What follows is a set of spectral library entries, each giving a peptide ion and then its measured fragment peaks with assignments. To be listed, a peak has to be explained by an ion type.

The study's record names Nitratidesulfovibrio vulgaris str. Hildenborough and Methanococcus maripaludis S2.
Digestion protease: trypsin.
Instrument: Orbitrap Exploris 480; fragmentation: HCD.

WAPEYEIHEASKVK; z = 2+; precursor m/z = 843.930
```
129.102   9 y(1)-H2O
130.086   2 y(1)-NH3
147.113   4 y(1)
159.092   2 imm(W)
199.108   3 internal PE-CO
227.103   8 internal PE
230.130   9 a(2)
246.183   3 y(2)
258.123   7 b(2)
390.167   4 internal PEY
461.309   2 y(4)
519.210   6 internal PEYE
532.344   3 y(5)
602.322   7 y(10) 2+
632.293   3 internal PEYEI
661.389   4 y(6)
666.845   3 y(11) 2+
706.367   6 y(12)-H2O 2+
715.371   100 y(12) 2+
750.890   11 y(13) 2+
769.352   3 internal PEYEIH
770.877   2 b(13) 2+
780.435   3 y(7)-H2O
798.447   12 y(7)
911.540   6 y(8)
1040.576   6 y(9)
1203.641   9 y(10)
1332.691   4 y(11)
1429.736   16 y(12)
```
Chance of being right: 99%

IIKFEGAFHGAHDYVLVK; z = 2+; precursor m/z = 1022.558
```
129.102   85 y(1)-H2O
147.113   27 y(1)
199.180   29 a(2)
246.182   19 y(2)
276.134   19 internal GAF
359.266   32 y(3)
502.341   18 b(4)
621.399   27 y(5)
631.387   19 b(5)
712.361   18 b(13) 2+
736.419   14 y(6)
793.893   50 b(14) 2+
836.417   16 y(15)-H2O 2+
843.427   95 b(15) 2+
845.424   35 y(15) 2+
873.486   14 y(7)
899.971   100 b(16) 2+
909.474   60 y(16) 2+
949.504   64 b(17) 2+
1001.545   39 y(9)
1043.567   30 b(9)
1138.603   41 y(10)
1285.673   28 y(11)
1413.742   36 y(13)
1423.715   20 b(13)
```
Chance of being right: 99%